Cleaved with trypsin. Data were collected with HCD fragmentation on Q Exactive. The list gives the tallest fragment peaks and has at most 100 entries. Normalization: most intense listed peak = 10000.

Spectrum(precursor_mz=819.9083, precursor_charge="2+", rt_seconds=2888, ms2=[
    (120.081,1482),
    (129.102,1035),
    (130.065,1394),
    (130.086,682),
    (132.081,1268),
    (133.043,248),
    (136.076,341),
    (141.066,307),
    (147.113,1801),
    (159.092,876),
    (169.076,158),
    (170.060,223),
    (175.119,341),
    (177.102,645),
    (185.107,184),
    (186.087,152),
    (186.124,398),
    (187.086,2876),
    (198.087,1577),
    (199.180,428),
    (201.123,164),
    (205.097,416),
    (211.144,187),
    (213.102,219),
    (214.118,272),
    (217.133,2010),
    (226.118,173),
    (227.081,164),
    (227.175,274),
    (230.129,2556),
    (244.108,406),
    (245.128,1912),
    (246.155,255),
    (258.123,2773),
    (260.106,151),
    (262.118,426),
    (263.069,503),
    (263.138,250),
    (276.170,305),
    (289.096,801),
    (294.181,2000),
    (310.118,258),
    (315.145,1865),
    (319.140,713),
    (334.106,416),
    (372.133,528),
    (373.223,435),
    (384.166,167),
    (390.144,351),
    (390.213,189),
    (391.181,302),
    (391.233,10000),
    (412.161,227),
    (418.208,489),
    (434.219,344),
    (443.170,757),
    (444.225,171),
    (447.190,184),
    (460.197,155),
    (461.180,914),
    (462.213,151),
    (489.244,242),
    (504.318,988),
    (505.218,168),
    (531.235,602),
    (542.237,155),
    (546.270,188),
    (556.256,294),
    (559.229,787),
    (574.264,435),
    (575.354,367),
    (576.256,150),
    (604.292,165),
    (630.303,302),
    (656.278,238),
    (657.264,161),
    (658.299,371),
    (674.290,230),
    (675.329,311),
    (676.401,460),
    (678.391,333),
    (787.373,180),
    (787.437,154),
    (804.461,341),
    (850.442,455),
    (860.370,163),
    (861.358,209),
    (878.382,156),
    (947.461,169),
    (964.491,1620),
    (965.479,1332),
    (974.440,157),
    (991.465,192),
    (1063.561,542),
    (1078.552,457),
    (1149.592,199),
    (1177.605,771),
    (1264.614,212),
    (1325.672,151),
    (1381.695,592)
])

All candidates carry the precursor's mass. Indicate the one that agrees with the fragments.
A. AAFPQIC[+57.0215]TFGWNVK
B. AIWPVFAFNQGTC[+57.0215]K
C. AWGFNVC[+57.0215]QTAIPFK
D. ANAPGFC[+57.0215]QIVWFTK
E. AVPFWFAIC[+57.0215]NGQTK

Answer: C
Ion matches (b and y): 2 for A, 1 for B, 16 for C, 2 for D and 1 for E.

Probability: 98%
Labelled peaks: 147.113 is y1; 294.181 is y2; 391.233 is y3; 504.318 is y4; 575.354 is y5; 676.401 is y6; 804.461 is y7; 964.491 is y8; 1063.561 is y9; 1177.605 is y10; 1381.695 is y12; 258.123 is b2; 315.145 is b3; 462.213 is b4; 576.256 is b5; 675.329 is b6; 129.102 is y1-H2O; 130.086 is y1-NH3; 276.170 is y2-H2O; 373.223 is y3-H2O; 787.437 is y7-NH3; 947.461 is y8-NH3; 559.229 is b5-NH3; 658.299 is b6-NH3; 230.129 is a2; 434.219 is a4; 177.102 is int GF-CO; 186.124 is int NV-CO; 205.097 is int GF; 211.144 is int IP; 214.118 is int NV; 217.133 is int PF-CO; 244.108 is int WG; 245.128 is int PF; 260.106 is int VC[+57.0215]; 262.118 is int FN; 289.096 is int C[+57.0215]Q; 319.140 is int GFN; 372.133 is int C[+57.0215]QT-H2O; 390.144 is int C[+57.0215]QT; 418.208 is int GFNV; 461.180 is int C[+57.0215]QTA; 505.218 is int WGFN; 120.081 is imm. F; 133.043 is imm. C(cam); 159.092 is imm. W